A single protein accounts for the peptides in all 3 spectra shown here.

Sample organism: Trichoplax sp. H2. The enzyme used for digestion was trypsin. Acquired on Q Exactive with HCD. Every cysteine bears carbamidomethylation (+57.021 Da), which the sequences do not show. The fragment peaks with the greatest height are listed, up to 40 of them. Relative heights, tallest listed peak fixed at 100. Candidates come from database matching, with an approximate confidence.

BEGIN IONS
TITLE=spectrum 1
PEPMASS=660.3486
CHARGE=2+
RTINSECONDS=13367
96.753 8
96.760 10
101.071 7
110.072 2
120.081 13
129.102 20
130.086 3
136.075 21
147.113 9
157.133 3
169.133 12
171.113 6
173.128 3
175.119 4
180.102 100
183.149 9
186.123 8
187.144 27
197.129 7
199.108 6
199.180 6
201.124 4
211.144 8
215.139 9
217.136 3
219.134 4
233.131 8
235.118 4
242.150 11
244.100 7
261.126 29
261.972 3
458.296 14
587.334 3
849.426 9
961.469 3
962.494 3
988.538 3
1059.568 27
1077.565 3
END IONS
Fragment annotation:
y1: 147.113
y4: 458.296
y5: 587.334
y7: 849.426
y9: 1059.568
b2: 261.126
y1-H2O: 129.102
y1-NH3: 130.086
b2-CH4SO: 197.129
a2: 233.131
Imm-F: 120.081
Match: IM[Oxidation]PLFDEPTLK [firm]

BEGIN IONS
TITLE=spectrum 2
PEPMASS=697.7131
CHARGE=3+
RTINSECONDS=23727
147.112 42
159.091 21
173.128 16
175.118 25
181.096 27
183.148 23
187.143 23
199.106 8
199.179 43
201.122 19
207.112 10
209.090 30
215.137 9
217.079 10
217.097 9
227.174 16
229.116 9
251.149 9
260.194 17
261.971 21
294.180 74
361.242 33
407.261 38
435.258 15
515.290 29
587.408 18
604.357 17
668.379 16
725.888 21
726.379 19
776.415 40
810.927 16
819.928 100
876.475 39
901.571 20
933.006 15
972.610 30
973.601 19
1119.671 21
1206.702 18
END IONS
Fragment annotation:
y1: 147.112
y2: 260.194
y3: 361.242
y5: 587.408
y8: 901.571
y9: 972.610
y10: 1119.671
y11: 1206.702
y12++: 668.379
y13++: 725.888
y14++: 776.415
y15++: 819.928
y16++: 876.475
y17++: 933.006
y7-NH3++: 407.261
y15-H2O++: 810.927
b2-H2O: 209.090
b4-H2O: 435.258
a2: 199.106
int LS-CO: 173.128
int IT-CO: 187.143
int LL-CO: 199.179
int LS: 201.122
int IT: 215.137
int TD: 217.079
int LL: 227.174
Match: EPLLSTDESFAADKLITLK [firm]

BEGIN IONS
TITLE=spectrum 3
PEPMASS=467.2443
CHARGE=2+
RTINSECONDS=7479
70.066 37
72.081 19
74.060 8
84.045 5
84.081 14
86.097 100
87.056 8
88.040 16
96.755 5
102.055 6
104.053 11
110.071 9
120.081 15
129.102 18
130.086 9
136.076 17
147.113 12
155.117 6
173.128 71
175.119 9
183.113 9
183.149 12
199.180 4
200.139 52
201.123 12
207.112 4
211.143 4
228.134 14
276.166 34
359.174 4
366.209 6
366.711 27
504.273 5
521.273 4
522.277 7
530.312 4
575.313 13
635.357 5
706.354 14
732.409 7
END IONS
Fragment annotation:
y1: 175.119
y2: 276.166
y4: 504.273
y5: 575.313
y6: 706.354
b2: 228.134
b3: 359.174
a1: 87.056
a2: 200.139
Imm-T: 74.060
Imm-L/I: 86.097
Imm-D: 88.040
Imm-M: 104.053
Match: NLMALDTR [firm]

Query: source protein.
glutamyl aminopeptidase (TRIADDRAFT_63839, B3RUZ0, Trichoplax adhaerens).

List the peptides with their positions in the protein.
EPLLSTDESFAADKLITLK (165-183), IMPLFDEPTLK (252-262), NLMALDTR (650-657).

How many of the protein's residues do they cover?
The coverage comes to 38 of 671 residues, or 6%.